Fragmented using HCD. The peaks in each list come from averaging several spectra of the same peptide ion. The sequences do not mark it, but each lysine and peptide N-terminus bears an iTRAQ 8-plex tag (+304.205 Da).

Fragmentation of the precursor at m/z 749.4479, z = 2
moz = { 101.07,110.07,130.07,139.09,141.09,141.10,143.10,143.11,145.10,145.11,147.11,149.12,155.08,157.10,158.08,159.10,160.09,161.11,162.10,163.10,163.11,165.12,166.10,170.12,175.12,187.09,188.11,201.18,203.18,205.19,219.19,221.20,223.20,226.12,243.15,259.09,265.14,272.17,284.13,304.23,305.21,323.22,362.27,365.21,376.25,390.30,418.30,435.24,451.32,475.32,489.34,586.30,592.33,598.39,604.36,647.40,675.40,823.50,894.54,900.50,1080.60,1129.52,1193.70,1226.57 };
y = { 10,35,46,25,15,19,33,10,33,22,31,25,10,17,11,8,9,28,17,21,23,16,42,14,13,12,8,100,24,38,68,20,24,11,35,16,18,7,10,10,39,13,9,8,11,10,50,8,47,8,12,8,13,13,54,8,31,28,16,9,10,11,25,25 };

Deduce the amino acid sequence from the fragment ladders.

Precursor m/z 749.4479 at 2+ works out to 1496.881 Da neutral mass.

y ladder (C-terminus first), start = water + proton (19.018):
y1 451.32: +432.30 = K(+304.21)
y2 598.39: +147.07 = F
y4 823.50: +225.11 = possibly P + Q
y5 894.54: +71.04 = A
y(n) 1080.60: +186.06 = possibly W, or A + D, or E + G
What is left from the last y ion to MH+: 417.29 = L/I with the terminal +304.21

The b series is read from the N-terminus and starts from a proton (1.007):
b1 418.30: +417.29 = L/I with the terminal +304.21
b2 489.34: +71.04 = A
b3 604.36: +115.02 = D
b4 675.40: +71.04 = A
b6 900.50: +225.10 = possibly P + Q
Last b ion to whole peptide (MH+, less water): 579.38 = possibly F + K(+304.21)

The steps fix LADA[225.10 Da]FK, where a mass stands for residues that they leave open. L is written for L/I.

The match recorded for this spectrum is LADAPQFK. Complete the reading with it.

PQ accounts for the 225.10 gap (calc. 225.111).
Calculated mass 1496.881 Da; observed 1496.881 Da.

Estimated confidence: very high
Ion assignments:
y1: 451.32
y2: 598.39
y4: 823.50
y5: 894.54
y7: 1080.60
b1: 418.30
b2: 489.34
b3: 604.36
b4: 675.40
b6: 900.50
a1: 390.30
a4: 647.40
Q immonium: 101.07
cleaved tag: 305.21